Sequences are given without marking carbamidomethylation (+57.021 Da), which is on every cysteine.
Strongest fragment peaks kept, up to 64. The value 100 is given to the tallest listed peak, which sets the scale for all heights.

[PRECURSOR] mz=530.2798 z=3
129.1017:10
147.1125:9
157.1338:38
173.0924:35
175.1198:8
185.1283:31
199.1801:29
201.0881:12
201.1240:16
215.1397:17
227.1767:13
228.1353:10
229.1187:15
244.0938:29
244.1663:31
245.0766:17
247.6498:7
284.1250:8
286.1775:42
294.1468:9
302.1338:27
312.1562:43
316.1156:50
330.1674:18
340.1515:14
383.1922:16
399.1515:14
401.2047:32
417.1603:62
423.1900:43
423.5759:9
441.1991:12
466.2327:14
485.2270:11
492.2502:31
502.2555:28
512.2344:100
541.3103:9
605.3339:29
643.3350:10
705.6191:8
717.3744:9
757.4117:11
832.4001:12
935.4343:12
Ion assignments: 129.1017 -> y1-H2O; 147.1125 -> y1; 157.1338 -> a2; 185.1283 -> b2; 244.1663 -> y2; 492.2502 -> y4; 605.3339 -> y5; 757.4117 -> y7-CH4SO
Best hit: ALDQILNSEITM[+15.9949]PK
Conf.: high
PTMs: oxidation on M12
Bonds covered: 5 of 13
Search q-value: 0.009
Protein match: Pentatricopeptide repeat-containing protein 2, mitochondrial-like (LOC113504744, A0A7E5WRQ0)
Taxon: Trichoplusia ni
Observed mass: 1587.818 Da
Order not shown by the fragments: A1-L2, D3-E9, T11-M12

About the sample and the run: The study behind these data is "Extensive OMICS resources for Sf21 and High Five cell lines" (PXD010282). Species in the dataset: Spodoptera frugiperda and Trichoplusia ni. Sample details: strain: High Five; material: cells; extract: tryptic peptides, high pH reversed-phase prefractionated; method: MaxQuant Andromeda peak list, HCD FTMS. The sample was digested using trypsin. The peak lists were processed by MaxQuant, which moves fragments of known charge to their 1+ m/z.